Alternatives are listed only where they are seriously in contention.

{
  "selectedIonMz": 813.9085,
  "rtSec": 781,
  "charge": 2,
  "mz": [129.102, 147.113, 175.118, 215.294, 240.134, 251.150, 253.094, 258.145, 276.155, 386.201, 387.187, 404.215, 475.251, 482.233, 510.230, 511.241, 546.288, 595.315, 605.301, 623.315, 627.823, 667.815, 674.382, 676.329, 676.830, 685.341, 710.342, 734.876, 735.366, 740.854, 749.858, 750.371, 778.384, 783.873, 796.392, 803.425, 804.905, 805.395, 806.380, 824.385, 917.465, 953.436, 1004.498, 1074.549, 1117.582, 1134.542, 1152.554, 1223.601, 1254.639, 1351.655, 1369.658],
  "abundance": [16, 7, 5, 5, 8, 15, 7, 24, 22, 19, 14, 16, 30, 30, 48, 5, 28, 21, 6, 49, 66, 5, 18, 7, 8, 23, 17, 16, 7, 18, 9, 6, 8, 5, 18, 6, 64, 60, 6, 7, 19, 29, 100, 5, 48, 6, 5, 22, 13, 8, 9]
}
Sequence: ASVDHLSNEKAAQEK
Estimated confidence: firm, 99%
PTMs: none | Precursor error: +0.9 ppm | Matched intensity: 95% | Measured neutral mass: 1625.802 Da
Marked peaks: y9 at 1004.498, y11^2 at 627.823, prec-18^2 at 804.905, prec-17^2 at 805.395, b6 at 623.315, b5 at 510.230, y10 at 1117.582, a5 at 482.233, y4 at 475.251, b9 at 953.436, y5 at 546.288, b3 at 258.145, y12^2 at 685.341, y2 at 276.155, b12 at 1223.601, a6 at 595.315, y3-18 at 386.201, y8 at 917.465, b14^2 at 740.854, a8 at 796.392, y6 at 674.382, b7 at 710.342, y3 at 404.215, y13^2 at 734.876, y1-18 at 129.102, internal HL at 251.150, y3-17 at 387.187, y11 at 1254.639, y12 at 1369.658, b13 at 1351.655, y14^2 at 778.384, y12-17^2 at 676.830, b3-18 at 240.134, b8 at 824.385, y1 at 147.113, internal DH at 253.094, b13^2 at 676.329, b6-18 at 605.301, y7 at 803.425, b11-18 at 1134.542, b8-18 at 806.380, b11 at 1152.554, b13-17^2 at 667.815

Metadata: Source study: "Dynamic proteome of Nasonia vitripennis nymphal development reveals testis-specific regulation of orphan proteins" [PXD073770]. The sample originates from Nasonia vitripennis. The protease used was trypsin. These spectra were measured on Q Exactive HF.